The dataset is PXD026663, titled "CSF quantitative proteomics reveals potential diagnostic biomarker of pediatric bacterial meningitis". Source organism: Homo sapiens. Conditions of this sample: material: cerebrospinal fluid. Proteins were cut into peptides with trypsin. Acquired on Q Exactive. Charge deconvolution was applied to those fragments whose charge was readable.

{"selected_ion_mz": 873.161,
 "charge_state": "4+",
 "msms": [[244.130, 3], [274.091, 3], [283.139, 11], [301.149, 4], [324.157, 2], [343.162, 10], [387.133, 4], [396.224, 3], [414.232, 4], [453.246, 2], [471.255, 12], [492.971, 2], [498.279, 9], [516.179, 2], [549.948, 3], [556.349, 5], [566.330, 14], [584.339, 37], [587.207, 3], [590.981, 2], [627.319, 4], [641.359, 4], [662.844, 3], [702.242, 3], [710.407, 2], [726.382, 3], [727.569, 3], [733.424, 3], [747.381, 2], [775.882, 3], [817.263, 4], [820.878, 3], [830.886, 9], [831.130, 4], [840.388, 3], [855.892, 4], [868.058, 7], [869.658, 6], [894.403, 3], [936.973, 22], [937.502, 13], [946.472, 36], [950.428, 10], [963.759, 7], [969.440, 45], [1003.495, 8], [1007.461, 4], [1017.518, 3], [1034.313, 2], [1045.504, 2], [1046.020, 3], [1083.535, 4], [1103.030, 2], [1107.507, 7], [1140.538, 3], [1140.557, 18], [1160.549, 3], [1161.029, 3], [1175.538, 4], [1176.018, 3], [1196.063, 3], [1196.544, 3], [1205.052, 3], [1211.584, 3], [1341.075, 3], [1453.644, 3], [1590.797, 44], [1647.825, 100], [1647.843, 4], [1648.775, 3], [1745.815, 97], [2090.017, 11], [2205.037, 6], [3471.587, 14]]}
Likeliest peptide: AVGDKLPEC[Carbamidomethyl]EADDGC[Carbamidomethyl]PKPPEIAH[Carbamidomethyl]GYVEHSVR [65%] or another sequence or form [35%]
Fragment ions: 244.130 -> int(DK), 301.149 -> int(GDK), 324.157 -> int(PPE), 343.162 -> b4, 387.133 -> int(PEC[Carbamidomethyl]), 414.232 -> int(GDKL), 453.246 -> b5-H2O, 471.255 -> b5, 498.279 -> y4, 516.179 -> int(PEC[Carbamidomethyl]E), 549.948 -> y14+++, 566.330 -> b6-H2O, 584.339 -> b6, 627.319 -> y5, 662.844 -> y11++, 702.242 -> int(PEC[Carbamidomethyl]EAD), 726.382 -> y6, 775.882 -> y13++, 936.973 -> y16++, 946.472 -> y8, 969.440 -> y25+++, 1045.504 -> y18++, 1103.030 -> y19++, 1140.557 -> y9, 1160.549 -> y20++, 1175.538 -> b22++, 1196.063 -> y21++, 1211.584 -> y10, 1453.644 -> y25++, 1647.825 -> y14, 2090.017 -> y18, 2205.037 -> y19